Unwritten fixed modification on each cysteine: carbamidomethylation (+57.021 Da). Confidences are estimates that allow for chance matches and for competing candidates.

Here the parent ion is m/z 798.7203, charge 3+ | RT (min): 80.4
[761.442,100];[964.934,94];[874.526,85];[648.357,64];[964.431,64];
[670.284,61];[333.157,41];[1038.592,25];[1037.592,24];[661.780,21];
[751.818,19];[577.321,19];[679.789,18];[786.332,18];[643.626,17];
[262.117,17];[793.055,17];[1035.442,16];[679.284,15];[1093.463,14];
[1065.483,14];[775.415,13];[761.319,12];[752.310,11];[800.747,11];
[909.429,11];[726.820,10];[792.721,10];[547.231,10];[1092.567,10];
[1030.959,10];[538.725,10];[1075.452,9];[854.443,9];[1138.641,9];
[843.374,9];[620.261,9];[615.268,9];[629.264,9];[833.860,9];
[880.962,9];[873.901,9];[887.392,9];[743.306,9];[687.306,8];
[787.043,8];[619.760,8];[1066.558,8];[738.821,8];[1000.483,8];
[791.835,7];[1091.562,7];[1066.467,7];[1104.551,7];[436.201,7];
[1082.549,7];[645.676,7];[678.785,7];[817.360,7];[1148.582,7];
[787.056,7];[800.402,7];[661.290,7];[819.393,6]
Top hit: no peptide assigned
Neutral mass: 2393.139 Da

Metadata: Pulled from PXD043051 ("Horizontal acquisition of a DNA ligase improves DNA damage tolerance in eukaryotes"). Origin (species): Adineta vaga. Conditions of this sample: material: whole animal soluble protein extract. Protein cleavage by trypsin. Spectra from timsTOF Pro.